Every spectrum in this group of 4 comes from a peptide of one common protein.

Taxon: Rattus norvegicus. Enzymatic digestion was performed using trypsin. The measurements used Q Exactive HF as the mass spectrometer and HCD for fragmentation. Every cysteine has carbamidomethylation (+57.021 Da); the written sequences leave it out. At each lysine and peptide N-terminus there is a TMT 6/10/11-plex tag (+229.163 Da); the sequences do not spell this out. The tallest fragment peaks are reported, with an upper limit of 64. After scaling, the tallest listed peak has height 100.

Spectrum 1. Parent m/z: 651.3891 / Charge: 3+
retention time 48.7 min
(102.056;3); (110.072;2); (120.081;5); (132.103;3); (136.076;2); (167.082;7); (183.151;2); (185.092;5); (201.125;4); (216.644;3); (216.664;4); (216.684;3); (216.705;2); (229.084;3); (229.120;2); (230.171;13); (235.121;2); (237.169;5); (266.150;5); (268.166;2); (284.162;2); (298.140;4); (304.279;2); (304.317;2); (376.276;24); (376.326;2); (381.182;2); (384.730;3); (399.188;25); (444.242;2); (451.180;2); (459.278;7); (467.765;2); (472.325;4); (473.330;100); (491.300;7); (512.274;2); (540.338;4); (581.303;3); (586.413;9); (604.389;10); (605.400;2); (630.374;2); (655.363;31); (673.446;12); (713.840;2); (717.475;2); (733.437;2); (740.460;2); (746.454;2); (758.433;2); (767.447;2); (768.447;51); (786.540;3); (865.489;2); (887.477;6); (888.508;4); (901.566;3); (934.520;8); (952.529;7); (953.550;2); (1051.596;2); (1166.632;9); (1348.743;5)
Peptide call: GPGVDLPSVDLSLPK (confidence 0.99)
Peak identities: 376.276 -> y1, 473.330 -> y2, 237.169 -> y2²⁺, 586.413 -> y3, 673.446 -> y4, 786.540 -> y5, 901.566 -> y6, 540.338 -> b4, 655.363 -> b5, 768.447 -> b6, 865.489 -> b7, 952.529 -> b8, 1051.596 -> b9, 1166.632 -> b10, 934.520 -> b8-H2O, 1348.743 -> b12-H2O, 167.082 -> int(PS-H2O), 185.092 -> int(PS), 201.125 -> int(LS), 229.120 -> int(DL), 266.150 -> int(PSV-H2O), 284.162 -> int(PSV), 399.188 -> int(PSVD), 512.274 -> int(PSVDL), 230.171 -> intact tag

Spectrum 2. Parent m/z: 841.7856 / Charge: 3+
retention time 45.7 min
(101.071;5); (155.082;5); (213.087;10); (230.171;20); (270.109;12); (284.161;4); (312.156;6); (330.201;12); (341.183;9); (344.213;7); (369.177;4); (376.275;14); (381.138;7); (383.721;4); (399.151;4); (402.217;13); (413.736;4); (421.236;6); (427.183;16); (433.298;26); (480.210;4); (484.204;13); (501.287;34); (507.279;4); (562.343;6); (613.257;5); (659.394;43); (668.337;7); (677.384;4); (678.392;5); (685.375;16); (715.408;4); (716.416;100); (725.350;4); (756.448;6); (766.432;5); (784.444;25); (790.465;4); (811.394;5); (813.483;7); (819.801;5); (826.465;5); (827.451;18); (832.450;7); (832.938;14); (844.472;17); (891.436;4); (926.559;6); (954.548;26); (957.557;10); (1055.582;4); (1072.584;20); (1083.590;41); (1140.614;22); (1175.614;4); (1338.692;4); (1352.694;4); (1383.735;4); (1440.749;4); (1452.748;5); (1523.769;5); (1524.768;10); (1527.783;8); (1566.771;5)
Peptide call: GDVPSVGLEGPDVDLQGPEGK (confidence 0.99)
Peak identities: 376.275 -> y1, 433.298 -> y2, 562.343 -> y3, 659.394 -> y4, 330.201 -> y4²⁺, 716.416 -> y5, 844.472 -> y6, 957.557 -> y7, 1072.584 -> y8, 1383.735 -> y11, 1440.749 -> y12, 402.217 -> b2, 501.287 -> b3, 685.375 -> b5, 784.444 -> b6, 954.548 -> b8, 1083.590 -> b9, 1140.614 -> b10, 1352.694 -> b12, 1566.771 -> b14, 826.465 -> y6-H2O, 827.451 -> y6-NH3, 413.736 -> y6-H2O²⁺, 832.938 -> y14-H2O²⁺, 766.432 -> b6-H2O, 756.448 -> a6, 155.082 -> int(GP), 213.087 -> int(PD), 270.109 -> int(GPD), 284.161 -> int(VPS), 312.156 -> int(DVP), 341.183 -> int(PSVG), 369.177 -> int(GPDV), 399.151 -> int(EGPD), 427.183 -> int(PDVD), 101.071 -> immonium Q, 230.171 -> intact tag

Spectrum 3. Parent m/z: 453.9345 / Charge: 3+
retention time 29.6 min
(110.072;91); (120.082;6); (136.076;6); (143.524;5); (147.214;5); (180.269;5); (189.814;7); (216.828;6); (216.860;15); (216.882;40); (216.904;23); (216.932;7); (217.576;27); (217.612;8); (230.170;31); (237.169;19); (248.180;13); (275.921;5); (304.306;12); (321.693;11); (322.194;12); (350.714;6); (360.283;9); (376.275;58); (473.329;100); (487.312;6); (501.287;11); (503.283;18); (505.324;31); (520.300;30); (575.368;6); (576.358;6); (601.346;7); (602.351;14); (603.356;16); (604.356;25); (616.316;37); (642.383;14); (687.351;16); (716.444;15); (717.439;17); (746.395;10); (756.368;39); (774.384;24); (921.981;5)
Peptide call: GDVDASLPK (confidence 0.99)
Peak identities: 376.275 -> y1, 473.329 -> y2, 237.169 -> y2²⁺, 501.287 -> b3, 616.316 -> b4, 687.351 -> b5, 774.384 -> b6, 756.368 -> b6-H2O, 230.170 -> intact tag

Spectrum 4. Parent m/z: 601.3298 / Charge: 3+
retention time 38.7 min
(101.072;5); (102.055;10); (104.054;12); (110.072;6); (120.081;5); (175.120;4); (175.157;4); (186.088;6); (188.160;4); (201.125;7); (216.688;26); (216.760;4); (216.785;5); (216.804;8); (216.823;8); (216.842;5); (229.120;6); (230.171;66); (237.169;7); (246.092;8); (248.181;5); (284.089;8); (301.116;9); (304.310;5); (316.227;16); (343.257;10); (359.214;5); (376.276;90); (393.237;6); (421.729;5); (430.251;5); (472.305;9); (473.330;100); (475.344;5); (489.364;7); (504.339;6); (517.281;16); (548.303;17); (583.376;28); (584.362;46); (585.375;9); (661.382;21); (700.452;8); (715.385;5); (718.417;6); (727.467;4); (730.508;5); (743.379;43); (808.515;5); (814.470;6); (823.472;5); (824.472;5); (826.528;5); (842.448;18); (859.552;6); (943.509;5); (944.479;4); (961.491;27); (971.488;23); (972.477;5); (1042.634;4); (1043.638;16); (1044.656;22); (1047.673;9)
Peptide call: AESPEVEMNLPK (confidence 0.99)
Peak identities: 376.276 -> y1, 473.330 -> y2, 237.169 -> y2²⁺, 700.452 -> y4, 430.251 -> b2, 517.281 -> b3, 743.379 -> b5, 842.448 -> b6, 971.488 -> b7, 814.470 -> y5-NH3, 943.509 -> y6-NH3, 715.385 -> a5, 102.055 -> immonium E, 104.054 -> immonium M, 230.171 -> intact tag

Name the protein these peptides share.
AHNAK nucleoprotein (Ahnak, A0ABK0LFP9).